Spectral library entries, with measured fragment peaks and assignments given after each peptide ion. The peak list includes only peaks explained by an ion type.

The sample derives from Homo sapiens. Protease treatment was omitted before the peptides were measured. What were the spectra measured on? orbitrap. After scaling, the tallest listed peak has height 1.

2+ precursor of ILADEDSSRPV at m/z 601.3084
84.044 0.02 "Imm-E-H2O"
86.097 0.77 "Imm-L/I"
102.056 0.02 "Imm-E"
157.134 0.06 "int(LA-CO)"
159.078 0.02 "int(AD-CO)"
185.129 0.04 "int(LA)"
187.072 0.04 "int(AD)"
199.181 0.72 "a2"
215.140 0.11 "y2"
217.083 0.02 "int(DE-CO)"
227.176 0.40 "b2"
245.078 0.03 "int(DE)"
298.212 0.03 "b3"
300.156 0.02 "int(LAD)"
316.115 0.02 "int(ADE)"
371.239 0.02 "y3"
431.144 0.02 "int(ADED)"
458.273 0.04 "y4"
545.306 0.21 "y5"
660.332 0.20 "y6"
771.370 0.05 "y7-H2O"
789.376 0.24 "y7"
886.388 0.01 "y8-H2O"
904.400 0.34 "y8"
957.424 0.04 "y9-H2O"
975.438 1.00 "y9"
987.477 0.03 "b9"
1088.519 0.17 "y10"
Probability: 99%